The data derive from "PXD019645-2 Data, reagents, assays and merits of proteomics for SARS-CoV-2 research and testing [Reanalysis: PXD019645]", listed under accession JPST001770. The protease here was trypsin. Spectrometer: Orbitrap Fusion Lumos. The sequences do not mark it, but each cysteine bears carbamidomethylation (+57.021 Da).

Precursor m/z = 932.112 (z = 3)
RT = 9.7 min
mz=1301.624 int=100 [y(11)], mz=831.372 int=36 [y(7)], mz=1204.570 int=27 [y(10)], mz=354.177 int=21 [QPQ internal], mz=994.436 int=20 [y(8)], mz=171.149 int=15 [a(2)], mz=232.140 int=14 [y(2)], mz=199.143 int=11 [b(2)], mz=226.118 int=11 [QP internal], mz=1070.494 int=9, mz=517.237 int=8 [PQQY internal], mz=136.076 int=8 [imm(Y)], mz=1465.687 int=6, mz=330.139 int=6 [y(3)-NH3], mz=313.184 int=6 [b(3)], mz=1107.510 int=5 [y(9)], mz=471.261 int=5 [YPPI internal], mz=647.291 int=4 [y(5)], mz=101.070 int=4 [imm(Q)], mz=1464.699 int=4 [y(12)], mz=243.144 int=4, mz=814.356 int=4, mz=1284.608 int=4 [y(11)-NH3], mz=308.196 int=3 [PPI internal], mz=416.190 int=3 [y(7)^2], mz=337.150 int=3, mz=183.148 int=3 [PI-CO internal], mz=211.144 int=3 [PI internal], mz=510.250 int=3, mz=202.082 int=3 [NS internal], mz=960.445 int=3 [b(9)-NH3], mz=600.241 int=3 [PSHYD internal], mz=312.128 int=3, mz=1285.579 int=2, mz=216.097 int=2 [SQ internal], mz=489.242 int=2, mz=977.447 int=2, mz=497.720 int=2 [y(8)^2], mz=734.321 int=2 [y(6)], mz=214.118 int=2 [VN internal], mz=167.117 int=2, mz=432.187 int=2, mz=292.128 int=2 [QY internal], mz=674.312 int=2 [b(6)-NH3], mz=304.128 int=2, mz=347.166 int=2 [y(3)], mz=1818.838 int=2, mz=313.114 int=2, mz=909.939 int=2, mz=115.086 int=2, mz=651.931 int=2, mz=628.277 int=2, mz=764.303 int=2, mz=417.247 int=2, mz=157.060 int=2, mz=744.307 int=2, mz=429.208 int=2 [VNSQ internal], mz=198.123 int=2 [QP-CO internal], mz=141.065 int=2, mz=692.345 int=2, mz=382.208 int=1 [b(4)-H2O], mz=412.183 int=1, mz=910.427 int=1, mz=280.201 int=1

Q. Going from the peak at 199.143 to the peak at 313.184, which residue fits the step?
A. Spacing 114.041 -> asparagine (N), residue mass 114.043.

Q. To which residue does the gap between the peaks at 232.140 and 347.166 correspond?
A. With a residue mass of 115.027, aspartate (D) matches the gap of 115.026.

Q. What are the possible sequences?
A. VVNSQYGTQPQQYPPIYPSHYDGR
Certainty: 0.99

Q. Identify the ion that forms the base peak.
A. The signal at m/z 1301.624 corresponds to y(11), namely the last 11 residues (PPIYPSHYDGR), charge 1+.

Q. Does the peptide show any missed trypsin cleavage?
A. No, none.

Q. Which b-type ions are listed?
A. b2 and b3.